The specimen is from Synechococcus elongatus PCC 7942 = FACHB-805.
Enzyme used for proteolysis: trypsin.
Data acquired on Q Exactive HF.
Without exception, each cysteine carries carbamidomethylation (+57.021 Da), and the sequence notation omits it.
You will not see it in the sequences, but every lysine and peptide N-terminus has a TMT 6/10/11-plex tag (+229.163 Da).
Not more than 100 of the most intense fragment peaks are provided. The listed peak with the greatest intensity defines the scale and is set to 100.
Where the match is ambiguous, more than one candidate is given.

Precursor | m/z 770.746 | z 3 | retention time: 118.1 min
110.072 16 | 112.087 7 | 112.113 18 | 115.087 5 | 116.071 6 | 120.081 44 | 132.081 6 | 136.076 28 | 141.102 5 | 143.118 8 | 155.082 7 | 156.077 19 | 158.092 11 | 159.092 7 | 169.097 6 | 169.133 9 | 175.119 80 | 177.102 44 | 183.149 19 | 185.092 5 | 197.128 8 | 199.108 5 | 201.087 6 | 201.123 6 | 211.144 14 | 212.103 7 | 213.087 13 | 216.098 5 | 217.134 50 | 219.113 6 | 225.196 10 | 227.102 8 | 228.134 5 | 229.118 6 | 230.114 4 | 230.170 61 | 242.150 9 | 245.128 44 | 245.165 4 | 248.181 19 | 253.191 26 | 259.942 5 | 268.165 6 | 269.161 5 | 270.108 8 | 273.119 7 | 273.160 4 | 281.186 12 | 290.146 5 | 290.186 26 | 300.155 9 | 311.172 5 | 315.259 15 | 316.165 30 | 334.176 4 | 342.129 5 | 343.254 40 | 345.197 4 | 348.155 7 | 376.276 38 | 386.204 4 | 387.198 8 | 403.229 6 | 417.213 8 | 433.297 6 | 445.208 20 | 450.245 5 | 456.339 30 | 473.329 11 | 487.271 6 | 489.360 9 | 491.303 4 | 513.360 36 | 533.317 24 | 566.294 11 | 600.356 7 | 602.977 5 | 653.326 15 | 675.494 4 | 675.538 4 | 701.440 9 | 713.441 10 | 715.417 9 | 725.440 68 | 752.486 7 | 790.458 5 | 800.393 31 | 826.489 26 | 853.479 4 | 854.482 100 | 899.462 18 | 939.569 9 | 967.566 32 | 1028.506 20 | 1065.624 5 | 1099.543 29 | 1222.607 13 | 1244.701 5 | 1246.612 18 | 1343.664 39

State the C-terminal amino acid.
Arginine, symbol R.

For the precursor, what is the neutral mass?
It is 2309.216 Da, since (m/z − 1.00728) × 3 gives that value.

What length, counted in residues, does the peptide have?
Number of residues: 18.

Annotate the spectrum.
y1 (175.119), y2 (290.146), y3 (403.229), y4 (566.294), y5 (653.326), y6 (800.393), y7 (899.462), y8 (1028.506), y9 (1099.543), y10 (1246.612), y11 (1343.664), b1 (343.254), b2 (456.339), b3 (513.360), b5 (725.440), b6 (854.482), b7 (967.566), y1-NH3 (158.092), y2-NH3 (273.119), y3-NH3 (386.204), a1 (315.259), a6 (826.489), a7 (939.569), int. GP (155.082), int. IP-CO (183.149), int. PD-CO (185.092), int. AE (201.087), int. EV-CO (201.123), int. IP (211.144), int. PD (213.087), int. PF-CO (217.134), int. FA (219.113), int. EV (229.118), int. PF (245.128), int. LGP (268.165), int. GPD (270.108), int. AEV (300.155), int. PFA (316.165), int. VFS (334.176), int. PDE (342.129), int. FAE (348.155), int. PFAE (445.208), imm. R-NH3 (112.087), imm. F (120.081), imm. Y (136.076), whole tag (230.170)

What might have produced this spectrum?
ILGPDEIPFAEVFSYLDR
ID confidence: confident

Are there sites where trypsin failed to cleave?
No site was missed.

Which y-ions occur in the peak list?
y1, y2, y3, y4, y5, y6, y7, y8, y9, y10 and y11.

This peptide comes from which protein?
Methionine synthase (Synpcc7942_1372, Q31NG7), residues 934 to 951; number of other genes with the same peptide: 1.